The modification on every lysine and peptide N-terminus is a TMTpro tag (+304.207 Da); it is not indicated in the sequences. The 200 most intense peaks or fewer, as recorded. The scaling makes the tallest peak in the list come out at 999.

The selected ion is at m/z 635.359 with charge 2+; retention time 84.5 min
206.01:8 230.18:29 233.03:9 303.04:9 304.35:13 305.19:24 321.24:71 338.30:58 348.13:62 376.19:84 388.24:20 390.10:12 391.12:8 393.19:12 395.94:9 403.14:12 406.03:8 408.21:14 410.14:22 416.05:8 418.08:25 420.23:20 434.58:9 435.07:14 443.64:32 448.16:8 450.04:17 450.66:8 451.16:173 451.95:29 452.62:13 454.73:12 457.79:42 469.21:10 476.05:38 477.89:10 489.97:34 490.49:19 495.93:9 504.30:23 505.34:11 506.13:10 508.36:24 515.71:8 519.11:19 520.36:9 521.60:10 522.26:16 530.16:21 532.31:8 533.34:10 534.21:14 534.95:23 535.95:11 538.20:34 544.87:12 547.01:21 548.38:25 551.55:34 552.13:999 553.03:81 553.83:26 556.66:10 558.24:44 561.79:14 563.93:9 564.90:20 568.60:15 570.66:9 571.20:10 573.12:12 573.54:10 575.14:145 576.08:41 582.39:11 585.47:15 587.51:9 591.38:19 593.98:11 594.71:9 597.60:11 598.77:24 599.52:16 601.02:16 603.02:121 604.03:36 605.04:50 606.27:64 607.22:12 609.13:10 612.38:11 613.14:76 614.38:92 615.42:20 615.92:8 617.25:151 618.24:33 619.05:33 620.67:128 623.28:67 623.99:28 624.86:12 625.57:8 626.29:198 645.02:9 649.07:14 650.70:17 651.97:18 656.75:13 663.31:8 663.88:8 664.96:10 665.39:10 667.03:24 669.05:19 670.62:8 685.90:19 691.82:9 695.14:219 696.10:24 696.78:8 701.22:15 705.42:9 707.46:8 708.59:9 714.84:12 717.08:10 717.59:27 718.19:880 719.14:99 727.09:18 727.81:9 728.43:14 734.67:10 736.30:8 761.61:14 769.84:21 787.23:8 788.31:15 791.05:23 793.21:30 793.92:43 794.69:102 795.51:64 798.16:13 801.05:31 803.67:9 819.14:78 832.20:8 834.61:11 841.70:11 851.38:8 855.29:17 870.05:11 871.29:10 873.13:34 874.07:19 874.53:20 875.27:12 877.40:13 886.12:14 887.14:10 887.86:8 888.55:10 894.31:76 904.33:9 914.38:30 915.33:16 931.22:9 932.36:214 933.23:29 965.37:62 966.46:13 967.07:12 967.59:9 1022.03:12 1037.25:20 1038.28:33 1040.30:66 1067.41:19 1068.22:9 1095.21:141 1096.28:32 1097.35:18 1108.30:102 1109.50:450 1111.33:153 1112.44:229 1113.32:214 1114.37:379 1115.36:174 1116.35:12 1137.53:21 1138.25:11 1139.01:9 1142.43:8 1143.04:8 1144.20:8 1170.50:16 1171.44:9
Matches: {"ANLDTLYR": "99%"}
Modifications: only the fixed ones
Elemental formula: C50[13C]7H93N13[15N]2O17
Calculated monoisotopic mass: 1268.7049 Da
Explained intensity: 39%
Backbone bonds with an ion: 6 of 7
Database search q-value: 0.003
Precursor neutral mass: 1268.703 Da
Specificity: one end was not made by the enzyme
Stretches of unproven order: N2-L3
Peaks accounted for: a1 = 348.13; b1 = 376.19; y3 = 451.16; y4 = 552.13; y4 13C = 553.03; a3 = 575.14; b3 = 603.02; b3 13C = 604.03; precursor-18^2 = 626.29; y5 = 667.03; b4 = 718.19; b4 13C = 719.14; b5 = 819.14; y7 = 894.31; b6-18 = 914.38; b6-18 13C = 915.33; b6 = 932.36; b6 13C = 933.23; b7 = 1095.21; b7 13C = 1096.28

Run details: Species of origin: Bacillus phage SPO1. Recorded for this sample: material: phage-infected cell lysate; extract: soluble protein after heat treatment (PISA); multiplexed conditions: buffer control, 3′3′-cGAMP 200 µM, 3′3′-cGG 200 µM; heat gradient 48–58 °C. The peptides come from proteins digested with trypsin. Precursors were fragmented using CID; instrument: Orbitrap Eclipse. Fragment masses are of low resolution, good to about 0.5 m/z.